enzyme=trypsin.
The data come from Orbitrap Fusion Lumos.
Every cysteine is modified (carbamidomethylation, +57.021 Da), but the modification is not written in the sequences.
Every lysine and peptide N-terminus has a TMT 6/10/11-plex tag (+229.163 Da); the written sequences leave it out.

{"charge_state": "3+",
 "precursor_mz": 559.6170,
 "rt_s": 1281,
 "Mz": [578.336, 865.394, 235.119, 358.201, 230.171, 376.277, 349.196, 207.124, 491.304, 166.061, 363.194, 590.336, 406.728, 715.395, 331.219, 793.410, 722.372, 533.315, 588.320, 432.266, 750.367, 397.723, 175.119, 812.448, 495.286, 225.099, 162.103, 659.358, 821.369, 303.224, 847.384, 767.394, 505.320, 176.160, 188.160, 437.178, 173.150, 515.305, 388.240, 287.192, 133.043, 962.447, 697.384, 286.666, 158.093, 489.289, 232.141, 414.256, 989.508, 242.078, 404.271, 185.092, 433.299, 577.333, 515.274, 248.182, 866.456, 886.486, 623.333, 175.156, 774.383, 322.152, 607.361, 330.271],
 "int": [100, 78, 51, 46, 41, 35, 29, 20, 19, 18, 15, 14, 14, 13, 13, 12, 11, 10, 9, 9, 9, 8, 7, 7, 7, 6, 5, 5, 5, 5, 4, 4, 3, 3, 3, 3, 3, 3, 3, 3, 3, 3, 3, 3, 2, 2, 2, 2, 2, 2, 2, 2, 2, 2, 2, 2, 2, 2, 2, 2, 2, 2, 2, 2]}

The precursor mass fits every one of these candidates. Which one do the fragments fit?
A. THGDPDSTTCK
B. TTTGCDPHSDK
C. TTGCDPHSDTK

Option B: TTTGCDPHSDK. b and y ions matched to peaks: 2 for A, 14 for B and 4 for C.

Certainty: 99%
Peaks accounted for: 133.043 C(cam) immonium | 207.124 int. PH-CO | 225.099 int. HS | 230.171 tag ion | 235.119 int. PH | 303.224 a1 | 322.152 int. PHS | 331.219 b1 | 349.196 y4-H2O++ | 358.201 y4++ | 376.277 y1 | 397.723 y5-H2O++ | 404.271 a2 | 406.728 y5++ | 414.256 b2-H2O | 432.266 b2 | 437.178 int. DPHS | 491.304 y2 | 505.320 a3 | 515.305 b3-H2O | 533.315 b3 | 578.336 y3 | 590.336 b4 | 697.384 y4-H2O | 715.395 y4 | 722.372 a5 | 750.367 b5 | 812.448 y5 | 847.384 b6-H2O | 865.394 b6 | 962.447 b7